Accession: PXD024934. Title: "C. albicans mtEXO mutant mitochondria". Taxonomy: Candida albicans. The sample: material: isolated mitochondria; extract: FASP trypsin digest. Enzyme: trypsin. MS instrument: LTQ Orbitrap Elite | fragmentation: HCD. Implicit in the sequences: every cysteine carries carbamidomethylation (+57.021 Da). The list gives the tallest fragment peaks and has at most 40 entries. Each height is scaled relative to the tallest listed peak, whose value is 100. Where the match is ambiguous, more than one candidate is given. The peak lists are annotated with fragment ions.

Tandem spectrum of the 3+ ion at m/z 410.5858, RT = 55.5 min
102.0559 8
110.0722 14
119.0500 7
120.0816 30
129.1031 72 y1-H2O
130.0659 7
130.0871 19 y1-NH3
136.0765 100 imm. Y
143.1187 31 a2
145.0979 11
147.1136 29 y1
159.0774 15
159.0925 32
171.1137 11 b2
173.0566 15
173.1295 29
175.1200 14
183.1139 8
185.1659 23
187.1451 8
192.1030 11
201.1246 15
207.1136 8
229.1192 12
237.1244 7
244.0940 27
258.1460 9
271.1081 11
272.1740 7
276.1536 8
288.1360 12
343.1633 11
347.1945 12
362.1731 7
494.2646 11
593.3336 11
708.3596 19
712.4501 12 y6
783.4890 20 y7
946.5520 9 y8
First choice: LGLYANVRPVK
Conf.: 99%
Calculated monoisotopic mass: 1228.7292 Da; Precursor mass error: +5.2 ppm; Bonds covered: 5 of 10; Source protein: homoisocitrate dehydrogenase (LYS12, Q5A9D9); Organism: Candida albicans; Precursor neutral mass: 1228.736 Da; Order not shown by the fragments: L1-G2, N6-V10